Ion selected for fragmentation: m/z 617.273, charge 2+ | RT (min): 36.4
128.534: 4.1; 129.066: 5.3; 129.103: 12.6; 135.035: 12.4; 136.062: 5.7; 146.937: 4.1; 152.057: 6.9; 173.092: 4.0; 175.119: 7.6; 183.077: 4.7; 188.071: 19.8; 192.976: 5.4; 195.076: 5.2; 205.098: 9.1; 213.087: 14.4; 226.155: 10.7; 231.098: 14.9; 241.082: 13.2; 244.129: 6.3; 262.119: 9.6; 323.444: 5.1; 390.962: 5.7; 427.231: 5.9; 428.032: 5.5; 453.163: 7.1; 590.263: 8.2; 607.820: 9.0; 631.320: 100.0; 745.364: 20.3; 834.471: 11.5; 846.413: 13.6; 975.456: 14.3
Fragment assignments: 205.098 y1; 262.119 y2; 631.320 y6; 745.364 y7; 846.413 y8; 975.456 y9; 241.082 b2-H2O; 231.098 a2; 226.155 int(PK); 427.231 int(PKGSG)
Candidate: EEETNPKGSGW
Match confidence: 0.99
Modifications: none
Formula: C52H76N14O21
Intensity explained: 55%
Backbone bonds with an ion: 6 of 10
Source protein: Plakophilin-1 (PKP1, Q13835)
Position in protein: 532-542
Order not shown by the fragments: P6-S9

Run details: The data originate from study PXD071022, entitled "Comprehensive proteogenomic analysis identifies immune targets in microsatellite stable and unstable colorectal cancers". The sample under study is from Homo sapiens. Undigested sample; no protease applied. The mass spectrometer was Orbitrap Ascend.